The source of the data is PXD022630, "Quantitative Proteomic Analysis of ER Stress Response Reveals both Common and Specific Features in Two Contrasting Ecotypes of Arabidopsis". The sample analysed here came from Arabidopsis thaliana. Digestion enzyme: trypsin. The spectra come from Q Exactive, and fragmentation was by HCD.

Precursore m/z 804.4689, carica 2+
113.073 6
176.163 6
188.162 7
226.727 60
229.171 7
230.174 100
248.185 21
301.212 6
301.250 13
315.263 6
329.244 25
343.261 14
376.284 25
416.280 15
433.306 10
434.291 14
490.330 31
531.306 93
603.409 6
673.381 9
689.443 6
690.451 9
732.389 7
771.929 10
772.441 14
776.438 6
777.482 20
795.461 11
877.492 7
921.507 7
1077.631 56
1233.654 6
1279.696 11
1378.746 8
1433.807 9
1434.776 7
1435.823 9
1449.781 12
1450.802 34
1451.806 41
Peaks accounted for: cleaved tag 230.174 | a1 301.250 | b1 329.244 | y1 376.284 | b2 416.280 | y2 433.306 | y3 490.330 | b3 531.306 | y4 603.409 | y5 690.451 | b6 732.389 | y6 777.482 | parent-H2O++ 795.461 | y10 1077.631 | y12 1279.696
Best match: (+229.16)-VSN(+0.98)GGSVSSLGGK(+229.16) (confidence 99%)
Mods: a TMT 6/10/11-plex tag on the N-terminus, deamidation on N3 and a TMT 6/10/11-plex tag on K13
Elemental formula: C62[13C]8H120N16[15N]2O24
Calculated monoisotopic mass: 1606.8932 Da
Precursor mass error: +18.7 ppm
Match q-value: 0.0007
Observed mass: 1606.923 Da
Order not shown by the fragments: G4-S6